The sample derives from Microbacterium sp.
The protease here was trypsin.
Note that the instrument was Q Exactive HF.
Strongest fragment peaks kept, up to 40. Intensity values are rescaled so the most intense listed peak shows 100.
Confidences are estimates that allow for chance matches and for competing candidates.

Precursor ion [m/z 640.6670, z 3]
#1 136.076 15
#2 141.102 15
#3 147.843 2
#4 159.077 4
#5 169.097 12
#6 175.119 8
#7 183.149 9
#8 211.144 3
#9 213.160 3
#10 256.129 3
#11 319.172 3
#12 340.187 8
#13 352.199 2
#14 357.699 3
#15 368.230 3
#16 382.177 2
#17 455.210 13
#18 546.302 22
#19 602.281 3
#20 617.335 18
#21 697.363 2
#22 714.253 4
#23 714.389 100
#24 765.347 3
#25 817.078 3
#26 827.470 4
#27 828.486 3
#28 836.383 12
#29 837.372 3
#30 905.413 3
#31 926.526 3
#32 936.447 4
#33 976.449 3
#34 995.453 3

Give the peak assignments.
175.119 (y1+ +R), 319.172 (y3+ +GS), 546.302 (y6+ +GGI), 617.335 (y7+ +A), 714.389 (y8+ +P), 357.699 (y8++), 827.470 (y9+ +I), 159.077 (b2+ +SA), 256.129 (b3+ +P), 697.363 (y8-NH3+), 905.413 (b8-H2O+), 976.449 (b9-H2O+), 141.102 (internal-AP-CO), 169.097 (internal-AP), 183.149 (internal-PI-CO), 211.144 (internal-PI), 213.160 (internal-VI), 340.187 (internal-PIE), 382.177 (internal-FYA), 455.210 (internal-PIED), 602.281 (internal-PIEDF), 765.347 (internal-PIEDFY), 136.076 (imm Y)

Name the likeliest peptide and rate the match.
SAPIEDFYAVIPAGGIGSR [almost certain]

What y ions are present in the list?
y1, y3, y6, y7, y8 and y9.

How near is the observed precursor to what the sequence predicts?
The expected m/z is 640.6669, making the error +0.2 ppm.

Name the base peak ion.
mz=714.389; ion=y8+; description=the last 8 residues (PAGGIGSR), charge 1+